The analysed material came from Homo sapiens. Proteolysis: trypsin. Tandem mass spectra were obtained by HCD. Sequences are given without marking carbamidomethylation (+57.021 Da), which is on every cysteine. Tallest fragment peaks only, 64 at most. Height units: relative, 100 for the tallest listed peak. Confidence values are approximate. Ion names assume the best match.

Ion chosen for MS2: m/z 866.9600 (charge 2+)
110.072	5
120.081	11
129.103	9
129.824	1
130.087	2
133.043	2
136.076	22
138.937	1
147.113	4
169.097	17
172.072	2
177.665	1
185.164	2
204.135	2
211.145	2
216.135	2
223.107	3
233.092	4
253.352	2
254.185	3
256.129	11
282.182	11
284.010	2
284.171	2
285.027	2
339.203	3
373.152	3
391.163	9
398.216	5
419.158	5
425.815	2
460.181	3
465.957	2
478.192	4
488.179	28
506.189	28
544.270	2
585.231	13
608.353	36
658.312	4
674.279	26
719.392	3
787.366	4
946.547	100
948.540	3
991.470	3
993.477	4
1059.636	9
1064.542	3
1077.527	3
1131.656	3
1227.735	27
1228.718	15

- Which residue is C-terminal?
  It is lysine (K).

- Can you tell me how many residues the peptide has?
  17 amino acid residues.

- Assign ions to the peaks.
  y1 +K = 147.113; y2 +H = 284.171; y4 +GG = 398.216; y6 +PL = 608.353; y9 +PLQ = 946.547; y10 +L = 1059.636; y12 +PA = 1227.735; b4 = 419.158; b5 +S = 506.189; b7 +PA = 674.279; b8 +L = 787.366; y1-H2O = 129.103; y1-NH3 = 130.087; y7-NH3 = 719.392; b5-H2O = 488.179; b6-H2O = 585.231; a4 = 391.163; a5 = 478.192; int. PA = 169.097; int. LP = 211.145; int. SPA = 256.129; int. PAL = 282.182; int. PLQ = 339.203; Imm-H = 110.072; Imm-Y = 136.076

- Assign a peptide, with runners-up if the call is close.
  (-17.03)-QGSYSPALPLQPLGGHK, 0.99

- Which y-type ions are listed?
  y1, y2, y4, y6, y9, y10 and y12.